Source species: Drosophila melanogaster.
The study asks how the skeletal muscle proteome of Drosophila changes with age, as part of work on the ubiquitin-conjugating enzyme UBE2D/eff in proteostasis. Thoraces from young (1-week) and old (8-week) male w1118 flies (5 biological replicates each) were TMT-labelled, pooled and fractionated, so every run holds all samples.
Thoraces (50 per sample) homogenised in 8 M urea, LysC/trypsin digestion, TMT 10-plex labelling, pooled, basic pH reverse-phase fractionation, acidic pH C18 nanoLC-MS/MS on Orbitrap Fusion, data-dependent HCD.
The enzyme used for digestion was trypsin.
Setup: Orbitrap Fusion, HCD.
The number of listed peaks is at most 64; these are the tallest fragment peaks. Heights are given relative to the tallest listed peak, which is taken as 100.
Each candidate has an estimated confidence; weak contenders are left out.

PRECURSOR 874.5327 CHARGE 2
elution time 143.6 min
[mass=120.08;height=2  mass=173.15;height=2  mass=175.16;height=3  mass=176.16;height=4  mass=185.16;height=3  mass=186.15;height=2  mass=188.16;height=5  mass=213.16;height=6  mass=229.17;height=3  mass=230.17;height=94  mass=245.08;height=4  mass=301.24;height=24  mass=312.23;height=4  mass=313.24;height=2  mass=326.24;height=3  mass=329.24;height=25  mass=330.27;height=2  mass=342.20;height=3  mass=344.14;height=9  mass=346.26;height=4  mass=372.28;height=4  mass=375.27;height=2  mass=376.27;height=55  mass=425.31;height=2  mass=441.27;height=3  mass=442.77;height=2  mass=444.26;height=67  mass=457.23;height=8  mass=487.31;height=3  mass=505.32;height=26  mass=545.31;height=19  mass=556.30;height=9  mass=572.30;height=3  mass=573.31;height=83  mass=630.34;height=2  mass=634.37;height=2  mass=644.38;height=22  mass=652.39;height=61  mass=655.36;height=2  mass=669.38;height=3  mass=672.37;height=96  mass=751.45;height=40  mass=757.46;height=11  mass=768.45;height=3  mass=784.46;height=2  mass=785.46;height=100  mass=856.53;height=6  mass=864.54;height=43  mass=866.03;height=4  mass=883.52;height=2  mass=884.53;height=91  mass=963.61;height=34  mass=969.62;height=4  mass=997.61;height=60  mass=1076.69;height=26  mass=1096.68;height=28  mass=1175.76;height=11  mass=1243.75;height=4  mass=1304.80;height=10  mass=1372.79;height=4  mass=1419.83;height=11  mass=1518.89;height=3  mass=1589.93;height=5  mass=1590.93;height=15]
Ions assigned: y1 (376.27), y2 (505.32), y3 (652.39), y4 (751.45), y5 (864.54), y6 (963.61), y7 (1076.69), y8 (1175.76), y9 (1304.80), y10 (1419.83), b1 (329.24), b2 (444.26), b3 (573.31), b4 (672.37), b5 (785.46), b6 (884.53), b7 (997.61), b8 (1096.68), b9 (1243.75), b10 (1372.79), y2-18 (487.31), y3-18 (634.37), a1 (301.24), a3 (545.31), a4 (644.38), a5 (757.46), a6 (856.53), a7 (969.62), VI-28 internal (185.16), VI internal (213.16), DE internal (245.08), VIV internal (312.23), IVL internal (326.24), EVI internal (342.20), DEV internal (344.14), VIVL internal (425.31), EVIV internal (441.27), DEVI internal (457.23), imm. F (120.08), tag ion (230.17)
Putative peptide: [TMT6plex]-VDEVIVLVFEK[TMT6plex] (confidence 0.99)
PTMs: a TMT 6/10/11-plex tag on the N-terminus and a TMT 6/10/11-plex tag on K11
Chemical formula: C77[13C]8H140N14[15N]2O22
Cleavages seen: 10 of 10
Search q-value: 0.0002